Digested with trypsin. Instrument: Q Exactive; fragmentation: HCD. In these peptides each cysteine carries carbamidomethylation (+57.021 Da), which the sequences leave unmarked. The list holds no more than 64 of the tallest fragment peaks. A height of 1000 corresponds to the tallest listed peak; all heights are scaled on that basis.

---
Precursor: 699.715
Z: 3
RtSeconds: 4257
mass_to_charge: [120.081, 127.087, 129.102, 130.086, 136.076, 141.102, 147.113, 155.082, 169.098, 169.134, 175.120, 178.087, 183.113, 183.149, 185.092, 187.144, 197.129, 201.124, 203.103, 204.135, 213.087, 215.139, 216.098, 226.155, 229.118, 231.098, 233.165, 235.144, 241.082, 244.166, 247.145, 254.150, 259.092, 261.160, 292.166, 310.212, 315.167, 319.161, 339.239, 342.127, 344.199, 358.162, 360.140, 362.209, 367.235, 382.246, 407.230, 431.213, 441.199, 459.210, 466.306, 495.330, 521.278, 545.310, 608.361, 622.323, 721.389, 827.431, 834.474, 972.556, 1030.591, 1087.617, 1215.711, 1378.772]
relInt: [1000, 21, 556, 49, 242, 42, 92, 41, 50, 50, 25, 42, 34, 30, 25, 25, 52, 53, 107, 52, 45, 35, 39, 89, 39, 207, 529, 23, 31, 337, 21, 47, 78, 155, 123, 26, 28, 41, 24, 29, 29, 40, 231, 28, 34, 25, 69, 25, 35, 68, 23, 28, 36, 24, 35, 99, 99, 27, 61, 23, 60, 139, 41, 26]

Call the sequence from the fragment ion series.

Given a precursor m/z of 699.715 and a charge of 3+, the neutral mass equals 2096.123 Da.

The y series goes from the C-terminus, and its starting value is water plus a proton (19.018):
y1 147.113: +128.095 = K
y2 244.166: +97.053 = P
y3 407.230: +163.064 = Y
y4 521.278: +114.048 = N
y5 622.323: +101.045 = T
y6 721.389: +99.066 = V
y7 834.474: +113.085 = L/I
y9 1030.591: +196.117 = maybe P + V; order not shown
y10 1087.617: +57.026 = G
y11 1215.711: +128.094 = K
y12 1378.772: +163.061 = Y
How far from the last y ion to MH+? 718.36 = a stretch of undetermined residues

b-ion ladder, read starting at the N-terminus, from a single proton (1.007):
b2 261.160: +260.153 = maybe F + L/I; order not shown
b3 362.209: +101.049 = T

Across the two ladders, b 362.209 to the complement of y 1378.772: 357.16 = a stretch of undetermined residues

Putting the steps together: {260.153}T{357.16}YKG{196.117}LVTNYPK. This is not a full sequence. Mass does not tell L from I, so L stands for either.

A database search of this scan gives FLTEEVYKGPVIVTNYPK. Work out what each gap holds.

The gap of 260.153 is FL, calculated 260.152.
The gap of 357.16 is EEV, calculated 357.154.
The gap of 196.117 is PV, calculated 196.121.
Peptide mass: 2096.119 Da (calculated).

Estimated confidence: 0.99
Fragment annotation:
- y1, 147.113
- y2, 244.166
- y3, 407.230
- y4, 521.278
- y5, 622.323
- y6, 721.389
- y7, 834.474
- y9, 1030.591
- y10, 1087.617
- y11, 1215.711
- y11^2, 608.361
- y12, 1378.772
- b2, 261.160
- b3, 362.209
- y1-H2O, 129.102
- y1-NH3, 130.086
- y2-H2O, 226.155
- b3-H2O, 344.199
- a2, 233.165
- int(GP-CO), 127.087
- int(GP), 155.082
- int(PV-CO), 169.134
- int(VT-H2O), 183.113
- int(LT-CO), 187.144
- int(PV), 197.129
- int(VT), 201.124
- int(TE-CO), 203.103
- int(TE-H2O), 213.087
- int(LT), 215.139
- int(TN), 216.098
- int(EV), 229.118
- int(TE), 231.098
- int(EE-H2O), 241.082
- int(GPV), 254.150
- int(EE), 259.092
- int(YK), 292.166
- int(PVI), 310.212
- int(VTN), 315.167
- int(EEV), 358.162
- int(TEE), 360.140
- int(GPVI), 367.235
- int(KGPV), 382.246
- int(TEEV), 459.210
- imm. F, 120.081
- imm. Y, 136.076